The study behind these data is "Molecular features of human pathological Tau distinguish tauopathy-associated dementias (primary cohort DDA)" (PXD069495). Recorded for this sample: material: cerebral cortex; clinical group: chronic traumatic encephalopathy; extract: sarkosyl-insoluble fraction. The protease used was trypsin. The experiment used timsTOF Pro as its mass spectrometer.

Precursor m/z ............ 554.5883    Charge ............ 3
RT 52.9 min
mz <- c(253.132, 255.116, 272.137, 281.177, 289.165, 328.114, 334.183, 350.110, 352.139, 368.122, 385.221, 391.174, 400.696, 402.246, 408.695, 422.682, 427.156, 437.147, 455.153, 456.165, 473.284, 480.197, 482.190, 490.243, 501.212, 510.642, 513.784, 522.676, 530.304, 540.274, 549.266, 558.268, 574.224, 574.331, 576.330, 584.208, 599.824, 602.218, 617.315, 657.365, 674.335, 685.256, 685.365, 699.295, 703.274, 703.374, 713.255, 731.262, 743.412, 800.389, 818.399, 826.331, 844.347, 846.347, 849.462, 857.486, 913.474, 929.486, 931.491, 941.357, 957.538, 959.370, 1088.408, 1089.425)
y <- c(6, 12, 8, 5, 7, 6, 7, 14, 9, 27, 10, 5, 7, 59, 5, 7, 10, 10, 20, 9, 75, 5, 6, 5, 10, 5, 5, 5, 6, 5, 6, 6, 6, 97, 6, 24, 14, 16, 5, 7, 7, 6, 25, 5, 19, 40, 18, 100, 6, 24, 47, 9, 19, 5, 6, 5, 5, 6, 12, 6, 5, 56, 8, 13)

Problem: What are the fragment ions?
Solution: y2 = 289.165 | y3 = 402.246 | y4 = 473.284 | y5 = 574.331 | y6 = 703.374 | y7 = 818.399 | y8 = 931.491 | b3 = 368.122 | b4 = 455.153 | b5 = 602.218 | b6 = 731.262 | b7 = 844.347 | b7²⁺ = 422.682 | b8 = 959.370 | b8²⁺ = 480.197 | b9 = 1088.408 | y2-NH3 = 272.137 | y3-NH3 = 385.221 | y6-H2O = 685.365 | y7-H2O = 800.389 | y7-H2O²⁺ = 400.696 | y8-H2O = 913.474 | b3-H2O = 350.110 | b4-H2O = 437.147 | b5-H2O = 584.208 | b6-H2O = 713.255 | b7-H2O = 826.331 | b8-H2O = 941.357 | a4 = 427.156 | a5 = 574.224 | int(HSFE) = 501.212

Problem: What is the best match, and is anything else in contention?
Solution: DDHSFELDETALNR, 99%